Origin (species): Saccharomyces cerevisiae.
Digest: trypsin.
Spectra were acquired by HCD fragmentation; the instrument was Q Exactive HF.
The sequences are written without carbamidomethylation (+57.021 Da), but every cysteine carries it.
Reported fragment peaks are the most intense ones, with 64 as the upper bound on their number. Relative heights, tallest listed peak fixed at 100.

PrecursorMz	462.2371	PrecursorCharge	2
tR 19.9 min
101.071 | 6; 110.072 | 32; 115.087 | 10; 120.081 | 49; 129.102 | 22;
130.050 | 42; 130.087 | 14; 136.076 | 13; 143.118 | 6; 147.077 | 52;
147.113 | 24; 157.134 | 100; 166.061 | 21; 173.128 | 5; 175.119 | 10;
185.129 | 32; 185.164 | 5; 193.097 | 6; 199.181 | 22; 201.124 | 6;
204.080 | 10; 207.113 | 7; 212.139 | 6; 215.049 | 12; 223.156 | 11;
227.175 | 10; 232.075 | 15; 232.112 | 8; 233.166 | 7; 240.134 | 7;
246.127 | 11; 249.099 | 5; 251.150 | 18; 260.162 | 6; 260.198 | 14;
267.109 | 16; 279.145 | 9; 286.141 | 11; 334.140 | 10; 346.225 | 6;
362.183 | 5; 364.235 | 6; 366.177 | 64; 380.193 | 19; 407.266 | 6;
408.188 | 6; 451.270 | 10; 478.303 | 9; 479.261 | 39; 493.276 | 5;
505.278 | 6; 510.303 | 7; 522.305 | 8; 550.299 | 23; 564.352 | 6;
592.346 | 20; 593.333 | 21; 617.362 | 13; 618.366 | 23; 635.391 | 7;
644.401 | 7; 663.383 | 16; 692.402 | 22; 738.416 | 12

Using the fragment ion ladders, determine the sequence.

Precursor: m/z 462.2371; charge: 2+; neutral mass: 922.460 Da.

The y-ion series, read from the C-terminus, with a start of 19.018 (water plus a proton):
y1 147.113: +128.095 = K
y2 260.198: +113.085 = L/I
y3 407.266: +147.068 = F
y4 478.303: +71.037 = A
y5 593.333: +115.030 = D
y6 692.402: +99.069 = V
The gap from the last y ion to the whole peptide (MH+) is 231.06, which corresponds to perhaps A + C(+57.02) (order unknown)

So far the sequence reads [231.06]VDAFLK, with masses in place of the unread parts. Each L may be isoleucine.

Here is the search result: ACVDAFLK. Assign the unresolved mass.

AC(cam) weighs 231.068, for the gap of 231.06.
Peptide mass: 922.458 Da (calculated).

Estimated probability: 99%
Ions assigned: 147.113 -> y1, 260.198 -> y2, 407.266 -> y3, 478.303 -> y4, 593.333 -> y5, 692.402 -> y6, 232.075 -> b2, 129.102 -> y1-H2O, 130.087 -> y1-NH3, 204.080 -> a2, 120.081 -> Imm-F